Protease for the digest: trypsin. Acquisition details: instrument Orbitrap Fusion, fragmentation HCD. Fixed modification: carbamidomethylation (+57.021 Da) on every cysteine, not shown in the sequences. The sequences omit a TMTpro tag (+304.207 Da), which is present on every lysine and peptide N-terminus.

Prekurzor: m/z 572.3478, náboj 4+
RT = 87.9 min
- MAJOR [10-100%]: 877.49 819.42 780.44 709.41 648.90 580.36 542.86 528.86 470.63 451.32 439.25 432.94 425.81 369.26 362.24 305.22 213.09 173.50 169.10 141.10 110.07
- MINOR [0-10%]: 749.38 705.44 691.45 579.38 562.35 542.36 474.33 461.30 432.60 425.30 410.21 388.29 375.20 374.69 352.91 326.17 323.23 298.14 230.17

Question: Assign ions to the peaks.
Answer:
| m/z | ion |
|---|---|
| 451.32 | y1+ +K |
| 580.36 | y2+ +E |
| 709.41 | y3+ +E |
| 780.44 | y4+ +A |
| 877.49 | y5+ +P |
| 439.25 | y5++ |
| 369.26 | b1++ +K |
| 425.81 | b2++ +L |
| 474.33 | b3++ +P |
| 542.86 | b4++ +H |
| 362.24 | b4+++ |
| 648.90 | b6++ +PD |
| 432.94 | b6+++ |
| 705.44 | b7++ +L |
| 470.63 | b7+++ |
| 562.35 | y2-H2O+ |
| 141.10 | int. PA-CO |
| 169.10 | int. PA |
| 213.09 | int. PD |
| 298.14 | int. PAE |
| 326.17 | int. PDL |
| 110.07 | imm H |
| 305.22 | tag ion |

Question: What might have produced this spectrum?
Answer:
1. KLPHPDLPAEEK: 0.99